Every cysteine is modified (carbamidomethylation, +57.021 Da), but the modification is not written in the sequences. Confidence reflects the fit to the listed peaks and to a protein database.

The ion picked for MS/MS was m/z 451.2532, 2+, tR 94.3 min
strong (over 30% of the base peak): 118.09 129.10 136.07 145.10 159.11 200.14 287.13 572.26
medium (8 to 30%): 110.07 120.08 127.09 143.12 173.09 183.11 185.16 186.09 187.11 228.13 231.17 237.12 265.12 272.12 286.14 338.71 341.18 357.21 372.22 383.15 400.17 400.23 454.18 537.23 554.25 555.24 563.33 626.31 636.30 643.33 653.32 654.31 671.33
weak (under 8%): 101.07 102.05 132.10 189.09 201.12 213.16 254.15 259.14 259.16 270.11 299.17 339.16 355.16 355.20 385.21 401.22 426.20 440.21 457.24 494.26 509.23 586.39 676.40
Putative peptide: TANIGDVIV
Probability correct: 99%
Alternative assignments: none in contention
Modified residues: none | Monoisotopic mass: 900.4916 Da | Precursor mass error: +0.2 ppm | Bonds covered: 6 of 8 | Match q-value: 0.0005 | Source protein: Large ribosomal subunit protein uL14 (rplN, P12875) | Taxon: Bacillus subtilis | Observed mass: 900.492 Da | Order not shown by the fragments: T1-A2, I4-G5
Assignments: 118.09: y1; 145.10: a2; 173.09: b2; 213.16: y2-H2O; 231.17: y2; 259.14: a3; 270.11: b3-NH3; 272.12: int. GDV; 286.14: int. IGD; 287.13: b3; 299.17: int. ANI; 385.21: int. IGDV; 440.21: b5-NH3; 457.24: b5; 554.25: b6-H2O; 555.24: b6-NH3; 572.26: b6; 643.33: a7; 653.32: b7-H2O; 654.31: b7-NH3; 671.33: b7

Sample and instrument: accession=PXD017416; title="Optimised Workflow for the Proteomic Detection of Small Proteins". Sample organism: Bacillus subtilis subsp. subtilis str. 168. Sample conditions: strain: 168 trp+; material: cells (intracellular proteins); extract: Lys-C digest; method: Q Exactive, HCD. The technique used to fragment the peptides was HCD.